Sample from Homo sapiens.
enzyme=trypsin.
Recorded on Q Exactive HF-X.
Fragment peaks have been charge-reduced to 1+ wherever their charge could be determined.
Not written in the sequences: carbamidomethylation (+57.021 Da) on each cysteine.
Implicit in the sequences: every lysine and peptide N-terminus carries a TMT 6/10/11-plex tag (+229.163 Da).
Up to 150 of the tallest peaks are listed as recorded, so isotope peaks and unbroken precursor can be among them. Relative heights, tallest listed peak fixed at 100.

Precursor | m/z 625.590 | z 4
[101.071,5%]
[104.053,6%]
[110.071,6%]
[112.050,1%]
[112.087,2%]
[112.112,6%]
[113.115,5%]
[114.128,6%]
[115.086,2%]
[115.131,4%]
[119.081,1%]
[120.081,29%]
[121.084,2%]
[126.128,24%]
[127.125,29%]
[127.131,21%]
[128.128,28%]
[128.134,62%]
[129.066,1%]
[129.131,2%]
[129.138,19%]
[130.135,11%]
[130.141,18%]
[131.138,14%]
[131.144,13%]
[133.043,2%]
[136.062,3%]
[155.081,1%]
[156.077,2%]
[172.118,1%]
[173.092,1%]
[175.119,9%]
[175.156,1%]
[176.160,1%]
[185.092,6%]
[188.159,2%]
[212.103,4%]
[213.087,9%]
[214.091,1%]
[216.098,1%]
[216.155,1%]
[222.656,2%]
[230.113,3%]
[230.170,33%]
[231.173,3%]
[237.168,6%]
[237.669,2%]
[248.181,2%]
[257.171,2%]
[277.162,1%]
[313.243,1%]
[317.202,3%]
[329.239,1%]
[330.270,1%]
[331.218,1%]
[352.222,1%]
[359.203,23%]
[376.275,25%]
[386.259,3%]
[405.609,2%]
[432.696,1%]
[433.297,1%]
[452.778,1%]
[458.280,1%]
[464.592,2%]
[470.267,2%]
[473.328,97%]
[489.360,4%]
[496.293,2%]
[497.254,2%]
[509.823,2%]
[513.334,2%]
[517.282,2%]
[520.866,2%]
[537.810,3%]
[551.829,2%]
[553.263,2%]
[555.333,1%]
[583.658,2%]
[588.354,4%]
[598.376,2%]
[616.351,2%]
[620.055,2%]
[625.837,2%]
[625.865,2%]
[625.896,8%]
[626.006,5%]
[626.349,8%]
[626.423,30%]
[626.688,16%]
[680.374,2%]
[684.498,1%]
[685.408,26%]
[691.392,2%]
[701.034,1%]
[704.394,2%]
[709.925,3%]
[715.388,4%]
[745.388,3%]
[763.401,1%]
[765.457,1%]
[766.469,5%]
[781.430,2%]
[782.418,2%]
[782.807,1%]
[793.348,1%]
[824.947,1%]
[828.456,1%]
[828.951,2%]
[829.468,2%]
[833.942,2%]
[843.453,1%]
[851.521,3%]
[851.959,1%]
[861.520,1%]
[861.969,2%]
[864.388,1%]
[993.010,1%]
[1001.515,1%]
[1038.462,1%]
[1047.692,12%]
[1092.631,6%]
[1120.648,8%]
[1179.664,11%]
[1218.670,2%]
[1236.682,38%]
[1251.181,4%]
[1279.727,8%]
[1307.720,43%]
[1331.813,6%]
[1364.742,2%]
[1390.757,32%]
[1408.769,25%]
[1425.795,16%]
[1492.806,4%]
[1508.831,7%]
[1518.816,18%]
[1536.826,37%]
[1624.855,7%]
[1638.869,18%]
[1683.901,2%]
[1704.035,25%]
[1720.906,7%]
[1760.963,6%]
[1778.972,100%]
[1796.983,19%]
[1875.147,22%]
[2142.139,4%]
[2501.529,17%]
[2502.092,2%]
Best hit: TKSESTSGATQFMPDPK (confidence 99%)
Modified residues: only the fixed ones; Molecular formula: C100[13C]12H182N23[15N]3O35S; Calculated monoisotopic mass: 2498.3295 Da; Share of listed intensity explained: 58%; Backbone bonds with an ion: 14 of 16; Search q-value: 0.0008; Source protein: MICOS complex subunit MIC27 (APOOL, Q6UXV4); Protein positions: 233-249; Measured neutral mass: 2498.331 Da; Order not shown by the fragments: K2-E4
Fragment assignments:
376.275 → y1
473.328 → y2
237.168 → y2^2+
588.354 → y3
685.408 → y4
331.218 → b1
452.778 → b4^2+
496.293 → b5^2+
1092.631 → b6
1179.664 → b7
1236.682 → b8
1307.720 → b9
1408.769 → b10
1536.826 → b11
1683.901 → b12
537.810 → b6-18^2+
1218.670 → b8-18
1390.757 → b10-18
1518.816 → b11-18
833.942 → b12-17^2+
1279.727 → a9
1508.831 → a11
129.066 → int. GA
155.081 → int. AT-18
173.092 → int. AT
185.092 → int. PD-28
212.103 → int. TQ-18
213.087 → int. PD
216.098 → int. SGA
230.113 → int. TQ
101.071 → imm(Q)
104.053 → imm(M)
120.081 → imm(F)
230.170 → intact tag
126.128 → reporter ion
127.125 → reporter ion
127.131 → reporter ion
128.128 → reporter ion
128.134 → reporter ion
129.131 → reporter ion
129.138 → reporter ion
130.135 → reporter ion
130.141 → reporter ion
131.138 → reporter ion
131.144 → reporter ion
121.084 → imm(F) 13C
214.091 → int. PD 13C
231.173 → intact tag 13C
237.669 → y2^2+ 13C